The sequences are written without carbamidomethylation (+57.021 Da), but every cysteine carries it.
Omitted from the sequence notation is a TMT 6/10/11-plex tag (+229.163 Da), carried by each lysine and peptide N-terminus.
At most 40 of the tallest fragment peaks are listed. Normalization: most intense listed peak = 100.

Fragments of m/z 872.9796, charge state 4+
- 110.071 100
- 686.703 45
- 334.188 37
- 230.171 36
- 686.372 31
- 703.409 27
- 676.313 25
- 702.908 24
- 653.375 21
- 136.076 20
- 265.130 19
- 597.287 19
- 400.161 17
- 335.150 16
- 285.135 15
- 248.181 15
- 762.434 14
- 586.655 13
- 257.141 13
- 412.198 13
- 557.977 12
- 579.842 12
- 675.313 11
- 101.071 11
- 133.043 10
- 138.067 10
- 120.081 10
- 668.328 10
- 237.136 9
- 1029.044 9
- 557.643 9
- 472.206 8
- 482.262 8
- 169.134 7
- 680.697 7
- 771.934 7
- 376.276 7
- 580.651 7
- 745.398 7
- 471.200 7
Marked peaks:
- 579.842: b6++
- 653.375: b7++ +F
- 702.908: b8++ +V
- 557.643: b10+++ +HE
- 586.655: b11+++ +S
- 1029.044: b14++ +LAD
- 686.372: b14+++
- 762.434: b9-H2O++
- 101.071: immonium Q
- 110.071: immonium H
- 120.081: immonium F
- 133.043: immonium C(cam)
- 230.171: whole tag
- 557.977: b10+++ isotope
- 686.703: b14+++ isotope
- 703.409: b8++ isotope
Candidates, best first:
1) CKPVNTFVHESLADVQAVCSQKNVA (25%)
Observed mass: 3487.889 Da

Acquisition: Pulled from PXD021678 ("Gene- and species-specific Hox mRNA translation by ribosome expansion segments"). The sample was sourced from Mus musculus. Sample details: strain: C3H/10T1/2; material: cell lysate; extract: 4xS1m aptamer RNA pulldown, RNase A eluate. For digestion, trypsin was used. Mass spectrometer LTQ Orbitrap Elite, fragmentation HCD.